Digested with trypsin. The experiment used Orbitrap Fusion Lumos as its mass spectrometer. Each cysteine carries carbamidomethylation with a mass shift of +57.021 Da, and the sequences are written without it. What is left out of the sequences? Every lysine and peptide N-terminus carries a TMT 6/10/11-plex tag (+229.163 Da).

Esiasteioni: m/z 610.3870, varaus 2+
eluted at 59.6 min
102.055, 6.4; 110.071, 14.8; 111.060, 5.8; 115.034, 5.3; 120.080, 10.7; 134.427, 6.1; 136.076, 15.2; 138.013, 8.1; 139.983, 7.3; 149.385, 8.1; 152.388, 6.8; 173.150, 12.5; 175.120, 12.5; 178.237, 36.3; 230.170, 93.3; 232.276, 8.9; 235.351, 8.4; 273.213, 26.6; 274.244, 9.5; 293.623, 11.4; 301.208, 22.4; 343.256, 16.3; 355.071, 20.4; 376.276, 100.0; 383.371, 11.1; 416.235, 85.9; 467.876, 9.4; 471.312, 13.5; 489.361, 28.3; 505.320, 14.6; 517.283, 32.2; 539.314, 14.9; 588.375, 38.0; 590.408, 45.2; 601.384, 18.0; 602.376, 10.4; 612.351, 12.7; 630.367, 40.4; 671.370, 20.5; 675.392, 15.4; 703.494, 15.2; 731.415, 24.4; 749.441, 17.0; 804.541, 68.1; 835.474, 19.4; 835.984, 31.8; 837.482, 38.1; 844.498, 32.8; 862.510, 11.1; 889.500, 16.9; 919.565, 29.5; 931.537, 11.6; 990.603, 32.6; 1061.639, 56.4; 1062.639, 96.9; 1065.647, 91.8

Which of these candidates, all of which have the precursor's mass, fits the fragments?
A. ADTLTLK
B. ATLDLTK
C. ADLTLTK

A.

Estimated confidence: firm
Annotation: y1+ (376.276), tag ion (230.170), b2+ (416.235), y5+ (804.541), y3+ (590.408), b4+ (630.367), b6+ (844.498), b3+ (517.283), y6+ (919.565), y2+ (489.361), a1+ (273.213), b5+ (731.415), b1+ (301.208), parent-H2O++ (601.384), y4+ (703.494), b4-H2O+ (612.351), a4+ (602.376)